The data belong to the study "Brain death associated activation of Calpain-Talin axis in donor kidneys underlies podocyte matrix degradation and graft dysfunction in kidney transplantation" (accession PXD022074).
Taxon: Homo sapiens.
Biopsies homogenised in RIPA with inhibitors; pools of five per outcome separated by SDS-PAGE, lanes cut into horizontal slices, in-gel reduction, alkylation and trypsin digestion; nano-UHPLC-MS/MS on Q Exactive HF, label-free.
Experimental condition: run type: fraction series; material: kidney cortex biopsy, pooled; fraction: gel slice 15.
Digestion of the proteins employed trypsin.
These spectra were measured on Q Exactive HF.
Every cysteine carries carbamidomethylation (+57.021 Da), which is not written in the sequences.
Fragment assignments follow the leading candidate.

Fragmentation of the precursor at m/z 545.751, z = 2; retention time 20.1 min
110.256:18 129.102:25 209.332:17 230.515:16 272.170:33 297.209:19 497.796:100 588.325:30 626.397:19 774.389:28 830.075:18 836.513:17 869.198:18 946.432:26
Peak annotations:
272.170	y2
588.325	y5
774.389	y7
946.432	y9
Rank 1: GSGDGEMGKPR (fairly confident, 90%)
Chemical formula: C42H71N15O17S
Share of listed intensity explained: 31%
Cleavages seen: 4 of 10
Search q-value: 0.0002
Protein's organism: Homo sapiens
Precursor neutral mass: 1089.487 Da
Order not shown by the fragments: G1-S2, G3-D4, G5-E6, M7-K9, P10-R11